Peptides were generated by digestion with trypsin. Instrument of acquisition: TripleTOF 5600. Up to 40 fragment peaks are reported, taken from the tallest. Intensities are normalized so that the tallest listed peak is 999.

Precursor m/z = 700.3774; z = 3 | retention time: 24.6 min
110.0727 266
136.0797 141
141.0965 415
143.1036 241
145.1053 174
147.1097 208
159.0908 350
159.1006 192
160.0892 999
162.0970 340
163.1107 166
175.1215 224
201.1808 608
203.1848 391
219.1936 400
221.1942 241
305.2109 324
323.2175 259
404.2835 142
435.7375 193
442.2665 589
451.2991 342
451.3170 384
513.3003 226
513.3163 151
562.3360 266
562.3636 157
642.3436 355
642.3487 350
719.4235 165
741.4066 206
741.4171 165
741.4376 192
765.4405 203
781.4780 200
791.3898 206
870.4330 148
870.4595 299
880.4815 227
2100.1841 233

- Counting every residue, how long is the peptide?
  Length: 12 residues.

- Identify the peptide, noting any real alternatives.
  [iTRAQ8plex]-HAEVEFTTDWQK[iTRAQ8plex] - 0.90

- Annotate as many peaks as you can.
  {"b1": 442.2665, "y1": 451.3170, "b3": 642.3487, "W immonium": 159.0908, "tag ion": 305.2109, "b5": 870.4595, "H immonium": 110.0727, "y4": 880.4815, "b5++": 435.7375, "b4": 741.4171}